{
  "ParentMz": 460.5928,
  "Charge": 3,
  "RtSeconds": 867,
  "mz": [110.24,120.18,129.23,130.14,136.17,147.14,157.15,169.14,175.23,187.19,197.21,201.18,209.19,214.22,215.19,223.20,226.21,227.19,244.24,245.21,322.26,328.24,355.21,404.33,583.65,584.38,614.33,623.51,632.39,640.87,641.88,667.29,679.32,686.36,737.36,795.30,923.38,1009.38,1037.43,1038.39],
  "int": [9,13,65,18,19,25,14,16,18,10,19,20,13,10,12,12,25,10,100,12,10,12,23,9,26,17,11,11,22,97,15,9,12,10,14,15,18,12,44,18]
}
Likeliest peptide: VNGRPLEQIEPK (confident)
Calculated monoisotopic mass: 1378.7569 Da | Precursor error: -0.2 ppm | Intensity explained: 46% | Bonds covered: 6 of 11 | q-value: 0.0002 | Protein: Small ribosomal subunit protein uS9 (RpS16, Q9W237) | Taxon: Drosophila melanogaster
Matched peaks: y1-H2O 129.23 | y1 147.14 | y3(2+) 187.19 | b2 or b4(2+) 214.22 | y2-H2O 226.21 | y2 244.24 | y3-H2O 355.21 | y10(2+) 583.65 | y5 614.33 | y11(2+) 640.87

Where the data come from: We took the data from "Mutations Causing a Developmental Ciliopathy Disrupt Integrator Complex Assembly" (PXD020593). Species in the dataset: Drosophila melanogaster and Homo sapiens. Conditions of this sample: strain: S2. Enzyme used for proteolysis: trypsin. Which instrument? Orbitrap Fusion. Fragment masses are of low resolution, good to about 0.5 m/z.